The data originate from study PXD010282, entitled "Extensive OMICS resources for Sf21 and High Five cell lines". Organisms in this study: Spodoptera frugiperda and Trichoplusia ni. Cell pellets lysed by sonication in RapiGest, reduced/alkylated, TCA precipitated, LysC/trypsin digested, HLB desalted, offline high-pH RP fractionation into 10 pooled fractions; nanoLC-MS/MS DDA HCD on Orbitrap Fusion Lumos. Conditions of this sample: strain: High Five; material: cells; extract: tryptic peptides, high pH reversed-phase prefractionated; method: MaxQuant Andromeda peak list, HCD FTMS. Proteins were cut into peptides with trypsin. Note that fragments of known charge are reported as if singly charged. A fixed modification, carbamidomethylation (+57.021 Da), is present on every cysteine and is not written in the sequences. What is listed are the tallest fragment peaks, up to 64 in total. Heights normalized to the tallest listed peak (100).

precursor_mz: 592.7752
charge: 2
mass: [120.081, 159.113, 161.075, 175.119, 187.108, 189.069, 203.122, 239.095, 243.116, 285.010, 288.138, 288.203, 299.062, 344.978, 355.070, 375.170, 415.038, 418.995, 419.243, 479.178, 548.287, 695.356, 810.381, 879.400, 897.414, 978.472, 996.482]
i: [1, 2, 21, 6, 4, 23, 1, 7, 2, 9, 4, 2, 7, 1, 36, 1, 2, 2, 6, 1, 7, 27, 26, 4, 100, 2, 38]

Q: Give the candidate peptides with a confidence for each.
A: GMVSDFEMLR, 0.99

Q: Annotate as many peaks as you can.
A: 120.08 is immonium F, 159.11 is int. VS-CO, 161.08 is a2, 175.12 is y1, 187.11 is int. VS, 189.07 is b2, 288.14 is b3, 288.20 is y2, 375.17 is b4, 419.24 is y3, 479.18 is int. SDFE, 548.29 is y4, 695.36 is y5, 810.38 is y6, 879.40 is y7-H2O, 897.41 is y7, 978.47 is y8-H2O, 996.48 is y8

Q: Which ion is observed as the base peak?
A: It is y7 at m/z 897.414: the last 7 residues (SDFEMLR), charge 1+.

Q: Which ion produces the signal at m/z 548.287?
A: For m/z 548.287, the assignment is y4: the last 4 residues (EMLR), charge 1+.